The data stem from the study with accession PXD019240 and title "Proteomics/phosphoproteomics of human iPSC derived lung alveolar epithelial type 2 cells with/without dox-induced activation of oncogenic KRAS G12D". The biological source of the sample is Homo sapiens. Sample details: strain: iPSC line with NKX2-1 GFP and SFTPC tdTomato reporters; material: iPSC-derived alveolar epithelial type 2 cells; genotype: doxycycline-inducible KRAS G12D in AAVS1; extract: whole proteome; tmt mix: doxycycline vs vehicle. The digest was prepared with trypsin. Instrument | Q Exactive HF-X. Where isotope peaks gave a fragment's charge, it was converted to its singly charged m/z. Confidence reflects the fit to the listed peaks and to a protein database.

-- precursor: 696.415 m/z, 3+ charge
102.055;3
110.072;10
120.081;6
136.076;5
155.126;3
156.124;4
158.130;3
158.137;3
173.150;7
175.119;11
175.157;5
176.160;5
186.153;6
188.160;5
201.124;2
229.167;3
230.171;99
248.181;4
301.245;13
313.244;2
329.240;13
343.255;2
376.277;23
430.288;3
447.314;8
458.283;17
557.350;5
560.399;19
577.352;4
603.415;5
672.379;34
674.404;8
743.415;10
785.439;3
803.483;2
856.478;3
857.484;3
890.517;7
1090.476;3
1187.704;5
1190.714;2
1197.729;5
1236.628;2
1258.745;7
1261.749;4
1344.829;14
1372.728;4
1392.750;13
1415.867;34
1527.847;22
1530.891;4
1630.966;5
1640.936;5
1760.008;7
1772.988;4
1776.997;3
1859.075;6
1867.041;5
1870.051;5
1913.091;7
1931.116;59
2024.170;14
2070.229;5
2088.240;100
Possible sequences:
1. [TMT6plex]-VEVDAPK[TMT6plex]SQDLAK[TMT6plex] | 99%
Chemical formula: C84[13C]12H162N19[15N]3O28
Calculated mass: 2086.2243 Da
Matched intensity: 48%
Taxon: Homo sapiens
Measured neutral mass: 2086.223 Da
Stretches of unproven order: P6-K7, Q9-D10
Ions assigned: y1 376.277; y2 447.314; y3 560.399; y5 803.483; y6 890.517; y8 1344.829; y9 1415.867; y10 1530.891; b1 329.240; b2 458.283; b3 557.350; b4 672.379; b5 743.415; b7 1197.729; b10 1527.847; b11 1640.936; a1 301.245; a2 430.288; internal PK[TMT6plex]SQD 785.439; E immonium 102.055; intact tag 230.171